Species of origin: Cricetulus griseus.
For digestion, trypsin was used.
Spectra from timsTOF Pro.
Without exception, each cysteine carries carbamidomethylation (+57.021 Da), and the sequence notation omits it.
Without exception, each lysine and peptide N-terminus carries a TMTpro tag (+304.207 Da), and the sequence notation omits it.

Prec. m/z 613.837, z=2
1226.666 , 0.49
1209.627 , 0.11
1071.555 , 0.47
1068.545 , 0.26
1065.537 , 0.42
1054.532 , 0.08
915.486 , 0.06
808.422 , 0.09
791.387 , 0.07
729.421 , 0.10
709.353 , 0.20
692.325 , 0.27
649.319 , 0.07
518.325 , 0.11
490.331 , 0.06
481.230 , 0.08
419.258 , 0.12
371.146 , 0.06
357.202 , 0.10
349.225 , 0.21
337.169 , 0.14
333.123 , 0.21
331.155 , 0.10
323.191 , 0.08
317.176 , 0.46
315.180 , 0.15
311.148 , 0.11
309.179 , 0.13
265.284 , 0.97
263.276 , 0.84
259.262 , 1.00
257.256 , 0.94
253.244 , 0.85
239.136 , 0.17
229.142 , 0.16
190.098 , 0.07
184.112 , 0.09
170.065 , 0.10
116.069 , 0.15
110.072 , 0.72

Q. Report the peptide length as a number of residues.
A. A total of 7 residues.

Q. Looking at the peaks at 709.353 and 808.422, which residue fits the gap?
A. That is a gap of 99.069, so it matches valine (V) (residue mass 99.068).

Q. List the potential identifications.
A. NVPNWHR (near certain)

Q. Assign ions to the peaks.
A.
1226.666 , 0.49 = precursor
1209.627 , 0.11 = ?
1071.555 , 0.47 = ?
1068.545 , 0.26 = ?
1065.537 , 0.42 = ?
1054.532 , 0.08 = ?
915.486 , 0.06 = ?
808.422 , 0.09 = y6
791.387 , 0.07 = y6-17
729.421 , 0.10 = b4
709.353 , 0.20 = y5
692.325 , 0.27 = y5-17
649.319 , 0.07 = ?
518.325 , 0.11 = b2
490.331 , 0.06 = a2
481.230 , 0.08 = y3-17
419.258 , 0.12 = b1
371.146 , 0.06 = ?
357.202 , 0.10 = ?
349.225 , 0.21 = ?
337.169 , 0.14 = ?
333.123 , 0.21 = ?
331.155 , 0.10 = ?
323.191 , 0.08 = ?
317.176 , 0.46 = ?
315.180 , 0.15 = ?
311.148 , 0.11 = ?
309.179 , 0.13 = ?
265.284 , 0.97 = ?
263.276 , 0.84 = ?
259.262 , 1.00 = ?
257.256 , 0.94 = ?
253.244 , 0.85 = ?
239.136 , 0.17 = ?
229.142 , 0.16 = ?
190.098 , 0.07 = ?
184.112 , 0.09 = ?
170.065 , 0.10 = ?
116.069 , 0.15 = ?
110.072 , 0.72 = imm H

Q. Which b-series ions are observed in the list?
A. b1, b2 and b4.

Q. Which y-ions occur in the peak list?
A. y5 and y6.

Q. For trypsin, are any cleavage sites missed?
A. None present.

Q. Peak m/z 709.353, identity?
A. m/z: 709.353 | Ion: y5 | Description: the last 5 residues (PNWHR), charge 1+